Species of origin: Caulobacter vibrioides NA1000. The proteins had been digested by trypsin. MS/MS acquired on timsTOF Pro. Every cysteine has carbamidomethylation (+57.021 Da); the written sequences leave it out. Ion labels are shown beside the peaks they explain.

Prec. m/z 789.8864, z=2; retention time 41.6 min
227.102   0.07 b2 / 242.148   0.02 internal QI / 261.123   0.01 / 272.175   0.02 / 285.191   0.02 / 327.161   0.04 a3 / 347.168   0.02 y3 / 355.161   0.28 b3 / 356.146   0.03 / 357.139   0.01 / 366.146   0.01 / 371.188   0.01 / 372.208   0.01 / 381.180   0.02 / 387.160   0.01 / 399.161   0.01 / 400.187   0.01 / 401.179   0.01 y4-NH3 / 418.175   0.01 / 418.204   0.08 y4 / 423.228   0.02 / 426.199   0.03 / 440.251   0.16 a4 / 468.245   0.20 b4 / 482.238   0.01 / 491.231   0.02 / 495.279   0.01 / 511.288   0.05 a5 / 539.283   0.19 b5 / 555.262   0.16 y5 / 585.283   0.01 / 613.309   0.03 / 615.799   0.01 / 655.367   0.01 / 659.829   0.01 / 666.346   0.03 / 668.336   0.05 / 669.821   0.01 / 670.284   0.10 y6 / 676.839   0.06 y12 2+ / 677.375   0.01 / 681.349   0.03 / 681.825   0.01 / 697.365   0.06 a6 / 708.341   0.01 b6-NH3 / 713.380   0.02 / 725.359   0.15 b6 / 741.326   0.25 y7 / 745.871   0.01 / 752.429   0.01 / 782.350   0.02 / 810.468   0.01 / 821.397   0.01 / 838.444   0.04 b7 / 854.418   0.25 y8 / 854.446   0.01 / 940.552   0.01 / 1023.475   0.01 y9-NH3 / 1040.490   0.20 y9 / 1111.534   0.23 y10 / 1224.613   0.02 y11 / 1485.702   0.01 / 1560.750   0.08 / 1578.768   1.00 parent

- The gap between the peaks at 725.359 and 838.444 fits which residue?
  Difference 113.085, in line with leucine or isoleucine (L/I) (residue mass 113.084).

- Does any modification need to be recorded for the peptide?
  No modifications to list.

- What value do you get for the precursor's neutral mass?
  1577.758 Da, the result of (m/z minus 1.00728) times 2.

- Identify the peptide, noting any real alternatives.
  PEQIAWIADHAGDR
P(correct): 99%
Other candidates: none close

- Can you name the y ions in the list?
  y3, y4, y5, y6, y7, y8, y9, y10, y11 and y12.

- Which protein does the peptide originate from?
  3-methylmercaptopropionyl-CoA ligase (CCNA_00970, A0A0H3C895), residues 100 to 113.

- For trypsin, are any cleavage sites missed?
  Zero.